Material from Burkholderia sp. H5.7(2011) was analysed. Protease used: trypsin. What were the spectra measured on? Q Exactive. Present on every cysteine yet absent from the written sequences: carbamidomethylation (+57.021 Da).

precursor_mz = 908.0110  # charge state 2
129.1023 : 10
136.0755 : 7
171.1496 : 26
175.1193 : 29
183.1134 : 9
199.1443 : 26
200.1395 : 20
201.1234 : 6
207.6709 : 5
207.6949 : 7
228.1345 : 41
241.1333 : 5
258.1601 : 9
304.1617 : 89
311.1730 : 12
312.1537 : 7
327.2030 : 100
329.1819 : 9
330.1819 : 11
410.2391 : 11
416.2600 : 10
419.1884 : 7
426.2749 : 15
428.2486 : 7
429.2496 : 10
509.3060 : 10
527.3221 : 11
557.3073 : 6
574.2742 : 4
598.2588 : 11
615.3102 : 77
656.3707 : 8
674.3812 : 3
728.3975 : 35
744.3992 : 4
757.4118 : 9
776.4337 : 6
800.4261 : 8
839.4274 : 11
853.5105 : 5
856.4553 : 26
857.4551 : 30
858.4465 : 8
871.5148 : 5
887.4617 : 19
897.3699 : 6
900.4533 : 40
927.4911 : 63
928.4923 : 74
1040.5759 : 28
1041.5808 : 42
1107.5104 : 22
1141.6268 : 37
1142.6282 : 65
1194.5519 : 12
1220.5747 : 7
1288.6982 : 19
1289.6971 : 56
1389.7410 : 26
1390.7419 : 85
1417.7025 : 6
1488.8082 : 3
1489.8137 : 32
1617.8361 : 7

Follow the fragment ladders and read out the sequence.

Precursor record: m/z 908.0110 | charge 2+ | neutral mass 1814.007 Da.

y ions, from the C-terminus, starting at water plus a proton (19.018):
y1 175.1193: +156.1015 = R
y2 304.1617: +129.0424 = E
y3 419.1884: +115.0267 = D
y5 615.3102: +196.1218 = a gap that fits P + V (order open)
y6 728.3975: +113.0873 = L/I
y7 856.4553: +128.0578 = Q
y8 927.4911: +71.0358 = A
y9 1040.5759: +113.0848 = L/I
y10 1141.6268: +101.0509 = T
y11 1288.6982: +147.0714 = F
y12 1389.7410: +101.0428 = T
y13 1488.8082: +99.0672 = V
The gap from the last y ion to the whole peptide (MH+) is 326.21, which corresponds to a stretch that the mass alone does not identify

Stepping through the b ions from the N-terminus, beginning from a proton (1.007):
b2 199.1443: +198.1370 = possibly V + V
b3 327.2030: +128.0587 = Q
b4 426.2749: +99.0719 = V
b5 527.3221: +101.0472 = T
b6 674.3812: +147.0591 = F

Combined: <198.1370>QVTFTLAQL<196.1218>DER. These steps give only the mass of each gap. L is written for L/I.

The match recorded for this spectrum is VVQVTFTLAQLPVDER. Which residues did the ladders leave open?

The gap of 198.1370 is VV, calculated 198.137.
The gap of 196.1218 is PV, calculated 196.121.
Whole peptide: calculated 1813.994 Da, measured 1814.007.

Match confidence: high, 99%
Matched peaks: {"171.1496": "a2", "175.1193": "y1", "183.1134": "int(VT-H2O)", "199.1443": "b2", "200.1395": "int(VQ-CO)", "201.1234": "int(VT)", "228.1345": "int(VQ)", "304.1617": "y2", "311.1730": "int(QVT-H2O)", "312.1537": "int(PVD)", "327.2030": "b3", "329.1819": "int(QVT)", "410.2391": "int(AQLP)", "419.1884": "y3", "426.2749": "b4", "428.2486": "int(VQVT)", "509.3060": "b5-H2O", "527.3221": "b5", "615.3102": "y5", "674.3812": "b6", "728.3975": "y6", "800.4261": "y14-NH3++", "839.4274": "y7-NH3", "856.4553": "y7", "927.4911": "y8", "928.4923": "y8 13C", "1040.5759": "y9", "1141.6268": "y10", "1288.6982": "y11", "1389.7410": "y12", "1488.8082": "y13"}